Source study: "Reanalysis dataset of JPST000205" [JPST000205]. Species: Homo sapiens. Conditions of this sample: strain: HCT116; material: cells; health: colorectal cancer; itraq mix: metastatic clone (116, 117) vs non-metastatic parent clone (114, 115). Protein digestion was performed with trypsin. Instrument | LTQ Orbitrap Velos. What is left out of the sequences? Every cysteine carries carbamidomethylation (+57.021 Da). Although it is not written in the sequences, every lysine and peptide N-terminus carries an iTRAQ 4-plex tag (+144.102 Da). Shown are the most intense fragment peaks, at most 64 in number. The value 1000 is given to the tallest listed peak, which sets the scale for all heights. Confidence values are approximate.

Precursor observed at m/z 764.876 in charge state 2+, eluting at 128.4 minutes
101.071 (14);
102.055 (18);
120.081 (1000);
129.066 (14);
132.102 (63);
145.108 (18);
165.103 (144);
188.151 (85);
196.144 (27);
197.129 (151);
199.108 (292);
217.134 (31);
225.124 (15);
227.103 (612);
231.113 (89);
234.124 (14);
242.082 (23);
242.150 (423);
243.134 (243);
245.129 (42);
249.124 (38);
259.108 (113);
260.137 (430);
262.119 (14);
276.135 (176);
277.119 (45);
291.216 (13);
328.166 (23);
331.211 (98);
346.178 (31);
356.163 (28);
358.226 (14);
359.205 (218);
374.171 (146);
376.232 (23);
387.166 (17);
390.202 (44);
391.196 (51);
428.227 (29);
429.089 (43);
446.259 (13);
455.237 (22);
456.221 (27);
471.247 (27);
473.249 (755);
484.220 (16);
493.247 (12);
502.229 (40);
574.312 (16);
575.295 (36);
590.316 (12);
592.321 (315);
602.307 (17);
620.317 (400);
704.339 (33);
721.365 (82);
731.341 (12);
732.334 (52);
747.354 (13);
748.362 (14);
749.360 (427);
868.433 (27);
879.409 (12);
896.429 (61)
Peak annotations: y1 = 132.10; b1 = 260.14; b2 = 359.21; b3 = 473.25; b4 = 620.32; b5 = 749.36; b6 = 896.43; y2-H2O = 242.15; y2-NH3 = 243.13; y3-NH3 = 390.20; b3-H2O = 455.24; b3-NH3 = 456.22; b4-H2O = 602.31; b5-NH3 = 732.33; b6-NH3 = 879.41; a2 = 331.21; a4 = 592.32; a5 = 721.37; a6 = 868.43; internal-PE-CO = 199.11; internal-FP-CO = 217.13; internal-PE = 227.10; internal-NF-CO = 234.12; internal-FP = 245.13; internal-FE-CO = 249.12; internal-FE-H2O = 259.11; internal-NF = 262.12; internal-FQ = 276.14; internal-FE = 277.12; internal-EFP-H2O = 356.16; internal-EFP = 374.17; internal-PEFQ = 502.23; imm. Q = 101.07; imm. E = 102.06; imm. F = 120.08; cleaved tag = 145.11
Rank 1: DVNFEFPEFQL
Confidence: secure
Competing matches: none found
PTMs: only the fixed ones; Elemental formula: C70[13C]3H101N14[15N]O21; Calculated mass: 1527.7367 Da; Intensity explained: 86%; Cleavages seen: 7 of 10; Species: Homo sapiens; Neutral mass: 1527.737 Da